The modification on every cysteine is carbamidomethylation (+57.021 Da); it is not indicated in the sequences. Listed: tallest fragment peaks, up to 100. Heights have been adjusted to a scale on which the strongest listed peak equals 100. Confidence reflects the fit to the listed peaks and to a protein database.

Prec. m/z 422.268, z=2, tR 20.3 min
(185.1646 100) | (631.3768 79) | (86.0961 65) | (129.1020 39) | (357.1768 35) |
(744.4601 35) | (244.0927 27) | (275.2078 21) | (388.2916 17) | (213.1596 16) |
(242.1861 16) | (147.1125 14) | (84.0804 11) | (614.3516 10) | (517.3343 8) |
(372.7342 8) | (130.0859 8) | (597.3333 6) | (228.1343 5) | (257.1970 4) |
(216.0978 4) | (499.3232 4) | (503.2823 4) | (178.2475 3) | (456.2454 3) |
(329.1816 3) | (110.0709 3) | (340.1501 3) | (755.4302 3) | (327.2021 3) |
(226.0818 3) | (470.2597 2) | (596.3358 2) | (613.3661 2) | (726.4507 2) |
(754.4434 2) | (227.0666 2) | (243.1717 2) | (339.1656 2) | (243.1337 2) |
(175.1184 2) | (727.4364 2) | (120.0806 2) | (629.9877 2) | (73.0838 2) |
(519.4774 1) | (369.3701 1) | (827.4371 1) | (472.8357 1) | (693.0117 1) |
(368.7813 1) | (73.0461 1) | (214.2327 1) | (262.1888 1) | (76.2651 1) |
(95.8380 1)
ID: VINELKK
Reliability: 99%
Modifications: none | Elemental formula: C38H70N10O11 | Calculated mass: 842.5226 Da | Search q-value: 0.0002 | Neutral mass: 842.521 Da | Order not fixed by the main ion series: none
Peaks accounted for:
  185.16 a2+
  631.38 y5+
  86.10 imm(L/I)
  129.10 y1-H2O+
  357.18 int(INE)
  744.46 y6+
  244.09 int(NE)
  275.21 y2+
  388.29 y3+
  213.16 b2+
  242.19 int(LK)
  147.11 y1+
  84.08 imm(K-NH3)
  614.35 y5-NH3+
  517.33 y4+
  372.73 y6++
  130.09 y1-NH3+
  228.13 int(IN)
  257.20 y2-H2O+
  216.10 int(NE-CO)
  499.32 y4-H2O+
  456.25 b4+
  327.20 b3+
  226.08 int(NE-H2O)
  470.26 int(INEL)
  613.37 y5-H2O+
  726.45 y6-H2O+
  339.17 int(INE-H2O)
  243.13 int(EL)
  727.44 y6-NH3+

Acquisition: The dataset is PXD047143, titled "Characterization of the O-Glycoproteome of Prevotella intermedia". Taxon: Prevotella intermedia ATCC 25611 = DSM 20706. Conditions of this sample: strain: ATCC 25611. Proteins were subjected to digestion with trypsin. The spectra were recorded on Orbitrap Fusion Lumos.